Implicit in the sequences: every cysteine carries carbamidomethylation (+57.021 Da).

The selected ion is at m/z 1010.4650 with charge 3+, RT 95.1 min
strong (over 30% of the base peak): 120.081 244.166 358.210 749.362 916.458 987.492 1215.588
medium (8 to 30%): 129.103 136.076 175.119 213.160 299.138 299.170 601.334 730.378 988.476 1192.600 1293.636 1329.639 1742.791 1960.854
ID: AGFYDIGIGAGLESM(ox)TTNPMAWEGSVNPK, 0.90
Mods: oxidation on M15
Chemical formula: C133H201N33O44S2
Theoretical neutral mass: 3028.3947 Da
Backbone bonds with an ion: 8 of 28
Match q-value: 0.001
Protein: acetyl-CoA C-acyltransferase (A0A3Q7I9A3)
Precursor neutral mass: 3028.373 Da
Order not shown by the fragments: A1-T17, P19-M20, G24-V26, P28-K29
Marked peaks:
  244.166 y2
  358.210 y3
  601.334 y6
  730.378 y7
  916.458 y8
  987.492 y9
  1215.588 y11
  1329.639 y12
  129.103 y1-H2O
  120.081 Imm-F
  136.076 Imm-Y

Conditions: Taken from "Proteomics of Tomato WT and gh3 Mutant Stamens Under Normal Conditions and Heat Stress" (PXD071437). Organism(s): Solanum lycopersicum. The sample: strain: Micro-Tom; material: stamens from 10 mm floral buds. For digestion, trypsin was used. Source instrument: Q Exactive.